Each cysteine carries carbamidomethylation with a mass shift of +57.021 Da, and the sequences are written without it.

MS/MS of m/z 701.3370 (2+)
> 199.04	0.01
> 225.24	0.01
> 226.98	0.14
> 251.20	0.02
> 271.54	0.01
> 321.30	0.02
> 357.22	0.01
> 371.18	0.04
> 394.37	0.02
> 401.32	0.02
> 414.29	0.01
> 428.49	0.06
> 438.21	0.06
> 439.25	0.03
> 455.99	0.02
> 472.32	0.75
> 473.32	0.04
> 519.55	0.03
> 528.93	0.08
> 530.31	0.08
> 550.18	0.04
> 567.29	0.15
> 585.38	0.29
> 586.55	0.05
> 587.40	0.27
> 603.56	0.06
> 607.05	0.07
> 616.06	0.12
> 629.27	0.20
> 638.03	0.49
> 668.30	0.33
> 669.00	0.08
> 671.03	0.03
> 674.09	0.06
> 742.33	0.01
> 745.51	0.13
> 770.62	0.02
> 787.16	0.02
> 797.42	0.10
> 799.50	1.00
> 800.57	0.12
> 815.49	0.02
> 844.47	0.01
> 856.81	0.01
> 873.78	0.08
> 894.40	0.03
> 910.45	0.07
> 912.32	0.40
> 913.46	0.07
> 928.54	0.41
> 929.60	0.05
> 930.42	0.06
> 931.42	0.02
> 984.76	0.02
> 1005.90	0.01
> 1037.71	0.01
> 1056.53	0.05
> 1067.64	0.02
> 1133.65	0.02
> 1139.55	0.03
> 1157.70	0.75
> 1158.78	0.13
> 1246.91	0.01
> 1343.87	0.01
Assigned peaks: y3+ (371.18) | y4+ (472.32) | y5+ (587.40) | y7+ (799.50) | y8+ (928.54) | y9+ (1056.53) | y9++ (528.93) | y10+ (1157.70) | b5+ (603.56) | b7+ (815.49) | b8+ (930.42) | y8-H2O+ (910.45) | y10-H2O+ (1139.55) | b5-H2O+ (585.38) | b7-H2O+ (797.42) | y4+ isotope (473.32) | b5-H2O+ isotope (586.55) | y7+ isotope (800.57) | y8+ isotope (929.60) | b8+ isotope (931.42) | y10+ isotope (1158.78)
Call: (+42.01)-MATKEPDDTPVR (strong)
Modifications: acetylation on the N-terminus
Calculated mass: 1400.6606 Da
Mass error: -0.8 ppm
Explained intensity: 59%
Taxon: Bacillus subtilis
Order not shown by the fragments: M1-A2, P6-D7, P10-R12

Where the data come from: Derived from Bacillus subtilis subsp. subtilis str. 168. Experimental condition: strain: 168; material: cells; medium: LB; extract: anti-FLAG affinity pull-down, in-gel tryptic digest. Protein digestion was performed with trypsin. Tandem mass spectra were obtained on Q Exactive Plus. MS2 resolution: low (0.5 m/z tolerance).